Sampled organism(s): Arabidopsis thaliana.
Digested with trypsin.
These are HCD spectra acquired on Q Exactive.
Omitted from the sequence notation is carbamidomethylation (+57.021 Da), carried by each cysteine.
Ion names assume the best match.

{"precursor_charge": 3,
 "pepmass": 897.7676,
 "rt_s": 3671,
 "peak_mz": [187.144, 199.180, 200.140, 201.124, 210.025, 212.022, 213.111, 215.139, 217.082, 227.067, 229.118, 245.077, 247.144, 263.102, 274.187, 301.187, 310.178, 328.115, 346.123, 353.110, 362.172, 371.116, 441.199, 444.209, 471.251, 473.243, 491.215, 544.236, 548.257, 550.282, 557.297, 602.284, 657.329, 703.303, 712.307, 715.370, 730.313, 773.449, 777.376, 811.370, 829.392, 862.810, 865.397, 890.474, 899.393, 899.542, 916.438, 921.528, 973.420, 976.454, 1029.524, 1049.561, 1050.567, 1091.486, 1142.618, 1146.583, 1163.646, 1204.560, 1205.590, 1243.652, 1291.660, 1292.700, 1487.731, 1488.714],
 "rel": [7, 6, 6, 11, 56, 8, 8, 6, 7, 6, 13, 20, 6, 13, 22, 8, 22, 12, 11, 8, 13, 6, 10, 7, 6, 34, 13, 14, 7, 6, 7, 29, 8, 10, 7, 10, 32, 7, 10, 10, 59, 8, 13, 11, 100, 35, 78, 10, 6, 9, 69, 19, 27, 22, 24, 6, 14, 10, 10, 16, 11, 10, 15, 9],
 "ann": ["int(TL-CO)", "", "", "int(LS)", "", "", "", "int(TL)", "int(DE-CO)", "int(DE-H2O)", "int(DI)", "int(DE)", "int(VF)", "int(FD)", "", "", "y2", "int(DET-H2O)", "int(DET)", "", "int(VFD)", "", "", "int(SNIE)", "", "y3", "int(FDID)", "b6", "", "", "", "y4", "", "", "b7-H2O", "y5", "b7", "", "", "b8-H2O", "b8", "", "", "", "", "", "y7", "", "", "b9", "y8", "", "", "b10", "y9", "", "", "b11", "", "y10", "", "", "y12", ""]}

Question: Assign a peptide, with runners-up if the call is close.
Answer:
1) GDGKDAWVFDIDETLLSNIEYYK	near certain

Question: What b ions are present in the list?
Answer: b6, b7, b8, b9, b10 and b11.